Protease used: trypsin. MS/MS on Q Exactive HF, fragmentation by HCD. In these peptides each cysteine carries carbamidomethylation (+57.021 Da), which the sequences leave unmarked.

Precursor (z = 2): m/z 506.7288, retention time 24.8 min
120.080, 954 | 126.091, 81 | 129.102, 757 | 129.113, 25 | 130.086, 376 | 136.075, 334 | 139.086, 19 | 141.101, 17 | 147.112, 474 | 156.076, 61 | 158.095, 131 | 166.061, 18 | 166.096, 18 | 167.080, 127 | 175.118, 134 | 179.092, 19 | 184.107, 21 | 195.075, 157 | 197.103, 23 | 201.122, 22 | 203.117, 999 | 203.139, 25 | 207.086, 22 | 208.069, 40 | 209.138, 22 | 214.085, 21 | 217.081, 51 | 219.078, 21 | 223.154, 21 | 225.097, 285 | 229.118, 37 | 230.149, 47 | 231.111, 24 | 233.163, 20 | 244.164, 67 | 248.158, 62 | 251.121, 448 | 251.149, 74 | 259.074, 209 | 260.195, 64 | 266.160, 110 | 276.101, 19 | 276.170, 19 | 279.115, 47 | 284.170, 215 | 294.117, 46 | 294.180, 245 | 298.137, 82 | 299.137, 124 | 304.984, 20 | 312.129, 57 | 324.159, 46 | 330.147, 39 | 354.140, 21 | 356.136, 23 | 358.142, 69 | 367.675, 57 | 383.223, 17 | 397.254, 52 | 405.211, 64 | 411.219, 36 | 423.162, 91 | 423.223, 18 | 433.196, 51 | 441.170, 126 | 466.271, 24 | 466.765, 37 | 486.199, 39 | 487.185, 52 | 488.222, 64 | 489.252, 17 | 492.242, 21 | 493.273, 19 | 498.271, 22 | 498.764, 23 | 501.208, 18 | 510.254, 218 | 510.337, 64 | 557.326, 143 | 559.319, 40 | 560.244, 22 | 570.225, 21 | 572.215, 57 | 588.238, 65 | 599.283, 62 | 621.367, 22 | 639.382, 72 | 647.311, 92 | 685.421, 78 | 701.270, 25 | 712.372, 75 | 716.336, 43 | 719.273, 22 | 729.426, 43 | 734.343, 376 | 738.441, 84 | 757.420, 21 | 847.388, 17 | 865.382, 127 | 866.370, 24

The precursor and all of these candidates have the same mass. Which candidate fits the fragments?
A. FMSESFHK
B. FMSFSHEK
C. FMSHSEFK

C, i.e. FMSHSEFK. b and y ions matched in the spectrum: 9 for A, 8 for B and 12 for C.

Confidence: almost certain, 99%
Fragment matches:
120.080 imm. F
129.102 y1-H2O
147.112 y1
251.121 a2
130.086 y1-NH3
734.343 y6
294.180 y2
510.254 y4
865.382 y7
441.170 int SHSE
647.311 y5
405.211 y3-H2O
367.675 y6²⁺
312.129 int SHS
433.196 y7²⁺
279.115 b2
324.159 y5²⁺
294.117 int SHS-H2O
716.336 y6-H2O
701.270 b6-H2O
356.136 int MSH
719.273 b6
492.242 y4-H2O
354.140 int HSE
276.170 y2-H2O
501.208 int HSEF
423.223 y3